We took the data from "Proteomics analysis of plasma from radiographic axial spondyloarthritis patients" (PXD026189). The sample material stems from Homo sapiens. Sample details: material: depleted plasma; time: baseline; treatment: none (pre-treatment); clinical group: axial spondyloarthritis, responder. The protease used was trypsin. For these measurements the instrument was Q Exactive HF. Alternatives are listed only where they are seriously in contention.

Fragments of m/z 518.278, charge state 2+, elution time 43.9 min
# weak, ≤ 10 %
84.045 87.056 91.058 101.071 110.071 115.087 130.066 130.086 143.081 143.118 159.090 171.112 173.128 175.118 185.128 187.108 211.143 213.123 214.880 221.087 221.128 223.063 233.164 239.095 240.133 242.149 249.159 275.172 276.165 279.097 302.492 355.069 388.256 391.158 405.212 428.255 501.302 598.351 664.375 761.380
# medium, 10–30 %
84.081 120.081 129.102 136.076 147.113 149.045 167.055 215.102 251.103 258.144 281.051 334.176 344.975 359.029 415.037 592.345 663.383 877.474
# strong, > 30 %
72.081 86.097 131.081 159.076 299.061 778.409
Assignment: SAVDAGFLQK
Conf.: very strong, 99%
Molecular formula: C46H74N12O15; Protein: Dopamine beta-hydroxylase (DBH, P09172); Observed mass: 1034.541 Da
Annotated peaks: 72.08 (imm(V)) | 84.05 (imm(Q-NH3)) | 84.08 (imm(K-NH3)) | 86.10 (imm(L/I)) | 101.07 (imm(Q)) | 120.08 (imm(F)) | 129.10 (y_1-H2O) | 130.09 (y_1-NH3) | 131.08 (a_2) | 143.12 (int(AV-CO)) | 147.11 (y_1) | 159.08 (b_2) | 171.11 (int(AV)) | 187.11 (int(VD-CO)) | 215.10 (int(VD)) | 240.13 (b_3-H2O) | 242.15 (int(LQ)) | 258.14 (b_3) | 275.17 (y_2) | 388.26 (y_3) | 391.16 (int(DAGF)) | 592.35 (y_5) | 663.38 (y_6) | 761.38 (b_8) | 778.41 (y_7) | 877.47 (y_8)